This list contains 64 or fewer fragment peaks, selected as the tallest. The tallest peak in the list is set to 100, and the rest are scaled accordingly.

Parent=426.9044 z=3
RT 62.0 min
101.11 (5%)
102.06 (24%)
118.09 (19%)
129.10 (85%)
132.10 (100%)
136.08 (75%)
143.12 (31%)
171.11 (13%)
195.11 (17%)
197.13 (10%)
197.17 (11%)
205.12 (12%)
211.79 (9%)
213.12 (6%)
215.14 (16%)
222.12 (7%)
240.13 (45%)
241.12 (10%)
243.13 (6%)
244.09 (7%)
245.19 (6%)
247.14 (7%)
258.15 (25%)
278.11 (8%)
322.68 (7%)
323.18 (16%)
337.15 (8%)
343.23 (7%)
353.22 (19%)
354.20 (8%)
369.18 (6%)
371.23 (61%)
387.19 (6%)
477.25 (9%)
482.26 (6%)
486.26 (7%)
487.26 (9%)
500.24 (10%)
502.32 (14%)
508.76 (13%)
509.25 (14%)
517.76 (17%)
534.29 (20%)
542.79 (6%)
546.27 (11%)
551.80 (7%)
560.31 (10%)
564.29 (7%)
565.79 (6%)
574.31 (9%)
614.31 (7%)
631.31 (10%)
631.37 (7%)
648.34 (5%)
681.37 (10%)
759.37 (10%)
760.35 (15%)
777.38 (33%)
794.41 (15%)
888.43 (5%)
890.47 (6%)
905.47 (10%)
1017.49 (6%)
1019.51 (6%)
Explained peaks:
101.11	a1
102.06	imm E
132.10	y1
136.08	imm Y
215.14	int. EI-CO
240.13	b2-H2O
241.12	b2-NH3
243.13	int. EI
244.09	int. NE
245.19	y2
258.15	b2
278.11	int. YN
343.23	a3
353.22	b3-H2O
354.20	b3-NH3
369.18	int. EKE-H2O
371.23	b3
387.19	int. EKE
502.32	y4
508.76	b8-H2O 2+
509.25	b8-NH3 2+
517.76	b8 2+
534.29	b4
565.79	b9-NH3 2+
574.31	b9 2+
631.31	b5-NH3
631.37	y5
648.34	b5
759.37	b6-H2O
760.35	b6-NH3
777.38	b6
890.47	y7-H2O
905.47	b7
1017.49	b8-NH3
Possible sequences:
- KEIYNEKELL - almost certain
Modified residues: none | Theoretical neutral mass: 1277.6867 Da | Mass error: +3.6 ppm | Share of listed intensity explained: 62% | Backbone bonds with an ion: 8 of 9 | Species: Homo sapiens | Residues the ladder does not order: K1-E2

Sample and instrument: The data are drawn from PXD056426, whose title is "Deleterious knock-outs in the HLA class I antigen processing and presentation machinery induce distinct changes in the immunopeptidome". Organism(s): Homo sapiens. The sample: strain: HAP1; material: cultured cells; extract: HLA class I immunopeptides (W6/32 immunoprecipitation). Enzyme: none (no digestion step). Spectra from Q Exactive HF, fragmentation method HCD.